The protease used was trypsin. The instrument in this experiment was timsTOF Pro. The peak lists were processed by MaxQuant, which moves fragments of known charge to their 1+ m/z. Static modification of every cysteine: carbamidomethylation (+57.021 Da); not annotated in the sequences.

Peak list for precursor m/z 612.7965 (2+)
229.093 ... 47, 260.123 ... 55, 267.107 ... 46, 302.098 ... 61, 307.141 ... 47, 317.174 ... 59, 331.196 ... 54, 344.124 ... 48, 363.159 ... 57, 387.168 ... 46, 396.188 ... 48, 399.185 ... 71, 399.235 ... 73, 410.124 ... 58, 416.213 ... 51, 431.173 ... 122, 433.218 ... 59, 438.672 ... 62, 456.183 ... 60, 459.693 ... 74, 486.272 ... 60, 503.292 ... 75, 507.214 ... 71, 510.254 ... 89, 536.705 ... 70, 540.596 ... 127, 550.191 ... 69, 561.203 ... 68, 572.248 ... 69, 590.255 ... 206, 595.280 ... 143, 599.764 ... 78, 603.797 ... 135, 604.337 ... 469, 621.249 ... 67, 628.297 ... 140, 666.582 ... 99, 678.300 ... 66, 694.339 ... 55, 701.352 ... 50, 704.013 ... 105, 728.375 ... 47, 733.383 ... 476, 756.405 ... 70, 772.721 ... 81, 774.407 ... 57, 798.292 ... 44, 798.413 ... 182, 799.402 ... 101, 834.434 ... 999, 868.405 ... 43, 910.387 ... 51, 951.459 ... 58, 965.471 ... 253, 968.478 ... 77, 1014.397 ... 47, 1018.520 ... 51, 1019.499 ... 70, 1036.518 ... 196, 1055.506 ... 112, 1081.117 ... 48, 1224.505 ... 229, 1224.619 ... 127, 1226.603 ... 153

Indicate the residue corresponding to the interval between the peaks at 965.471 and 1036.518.
gap=71.047; residue=alanine (A); residue mass=71.037

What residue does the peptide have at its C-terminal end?
It is arginine (R).

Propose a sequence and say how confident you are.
{"STAMTETSAAVR": 0.99}

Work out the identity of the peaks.
b3 260.12
y4-NH3 399.24
y5-NH3 486.27
y5 503.29
y10-NH3²⁺ 510.25
p-H2O²⁺ 603.80
y6 604.34
b6 621.25
y7 733.38
y8 834.43
y9 965.47
y10-NH3 1019.50
y10 1036.52

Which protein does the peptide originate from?
IQ domain-containing protein F5 (Iqcf5, Q9DAL7), residues 6 to 17.